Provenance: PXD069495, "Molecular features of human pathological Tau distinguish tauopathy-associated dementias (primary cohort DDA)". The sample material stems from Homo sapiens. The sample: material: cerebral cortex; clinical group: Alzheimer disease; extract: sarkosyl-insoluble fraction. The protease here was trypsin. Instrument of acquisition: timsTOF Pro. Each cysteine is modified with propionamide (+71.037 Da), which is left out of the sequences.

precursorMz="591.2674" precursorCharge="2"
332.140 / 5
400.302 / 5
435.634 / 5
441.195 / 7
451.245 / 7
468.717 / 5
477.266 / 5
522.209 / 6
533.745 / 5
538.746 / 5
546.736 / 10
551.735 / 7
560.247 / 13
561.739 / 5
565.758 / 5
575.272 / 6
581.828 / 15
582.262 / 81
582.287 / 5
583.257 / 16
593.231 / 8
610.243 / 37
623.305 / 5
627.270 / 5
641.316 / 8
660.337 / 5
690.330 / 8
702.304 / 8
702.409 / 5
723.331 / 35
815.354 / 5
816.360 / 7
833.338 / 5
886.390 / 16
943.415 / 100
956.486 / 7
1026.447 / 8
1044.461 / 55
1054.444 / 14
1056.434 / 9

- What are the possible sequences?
  HTGYLSCCR
Reliability: high, 99%

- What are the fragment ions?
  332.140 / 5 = y2-NH3
400.302 / 5 = unassigned
435.634 / 5 = unassigned
441.195 / 7 = b4-H2O
451.245 / 7 = unassigned
468.717 / 5 = unassigned
477.266 / 5 = unassigned
522.209 / 6 = unassigned
533.745 / 5 = unassigned
538.746 / 5 = unassigned
546.736 / 10 = unassigned
551.735 / 7 = unassigned
560.247 / 13 = unassigned
561.739 / 5 = unassigned
565.758 / 5 = unassigned
575.272 / 6 = unassigned
581.828 / 15 = unassigned
582.262 / 81 = precursor-H2O++
582.287 / 5 = unassigned
583.257 / 16 = unassigned
593.231 / 8 = unassigned
610.243 / 37 = y4
623.305 / 5 = unassigned
627.270 / 5 = unassigned
641.316 / 8 = unassigned
660.337 / 5 = unassigned
690.330 / 8 = unassigned
702.304 / 8 = unassigned
702.409 / 5 = unassigned
723.331 / 35 = y5
815.354 / 5 = b7-H2O
816.360 / 7 = unassigned
833.338 / 5 = unassigned
886.390 / 16 = y6
943.415 / 100 = y7
956.486 / 7 = unassigned
1026.447 / 8 = y8-H2O
1044.461 / 55 = y8
1054.444 / 14 = unassigned
1056.434 / 9 = unassigned

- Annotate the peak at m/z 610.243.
  m/z 610.243 is assigned as y4, that is, the last 4 residues (SCCR), charge 1+.